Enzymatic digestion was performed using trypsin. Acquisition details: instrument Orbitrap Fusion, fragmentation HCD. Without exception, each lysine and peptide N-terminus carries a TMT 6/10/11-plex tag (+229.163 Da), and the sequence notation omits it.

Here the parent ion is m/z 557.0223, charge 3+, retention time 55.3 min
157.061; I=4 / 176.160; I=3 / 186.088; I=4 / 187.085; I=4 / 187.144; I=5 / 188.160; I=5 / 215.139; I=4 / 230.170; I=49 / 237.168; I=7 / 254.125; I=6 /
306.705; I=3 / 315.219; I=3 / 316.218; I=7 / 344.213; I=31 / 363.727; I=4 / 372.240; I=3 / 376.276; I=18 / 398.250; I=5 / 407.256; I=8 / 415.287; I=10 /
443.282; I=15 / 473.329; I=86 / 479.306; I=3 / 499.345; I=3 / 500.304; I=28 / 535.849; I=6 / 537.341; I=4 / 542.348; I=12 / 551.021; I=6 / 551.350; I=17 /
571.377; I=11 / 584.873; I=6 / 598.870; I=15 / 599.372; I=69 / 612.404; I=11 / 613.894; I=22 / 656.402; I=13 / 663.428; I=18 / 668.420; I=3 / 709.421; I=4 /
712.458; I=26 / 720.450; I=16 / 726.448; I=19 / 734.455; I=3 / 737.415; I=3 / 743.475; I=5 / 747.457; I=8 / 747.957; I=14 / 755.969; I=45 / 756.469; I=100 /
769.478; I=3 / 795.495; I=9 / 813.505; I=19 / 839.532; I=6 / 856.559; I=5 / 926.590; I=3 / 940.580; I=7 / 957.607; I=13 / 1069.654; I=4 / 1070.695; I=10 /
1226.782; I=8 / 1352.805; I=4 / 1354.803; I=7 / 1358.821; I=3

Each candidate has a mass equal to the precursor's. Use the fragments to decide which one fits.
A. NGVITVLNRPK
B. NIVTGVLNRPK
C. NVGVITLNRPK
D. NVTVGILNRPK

Candidate C.

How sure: 99%
Fragment ions: 376.276 -> y1, 473.329 -> y2, 237.168 -> y2 2+, 315.219 -> y3 2+, 743.475 -> y4, 372.240 -> y4 2+, 856.559 -> y5, 957.607 -> y6, 479.306 -> y6 2+, 1070.695 -> y7, 535.849 -> y7 2+, 1226.782 -> y9, 613.894 -> y9 2+, 663.428 -> y10 2+, 344.213 -> b1, 443.282 -> b2, 500.304 -> b3, 599.372 -> b4, 712.458 -> b5, 813.505 -> b6, 926.590 -> b7, 598.870 -> b9 2+, 612.404 -> y3-NH3, 306.705 -> y3-NH3 2+, 726.448 -> y4-NH3, 363.727 -> y4-NH3 2+, 839.532 -> y5-NH3, 940.580 -> y6-NH3, 795.495 -> b6-H2O, 316.218 -> a1, 415.287 -> a2, 571.377 -> a4, 551.021 -> prec-H2O 3+, 551.350 -> prec-NH3 3+, 187.144 -> internal IT-CO, 215.139 -> internal IT, 230.170 -> whole tag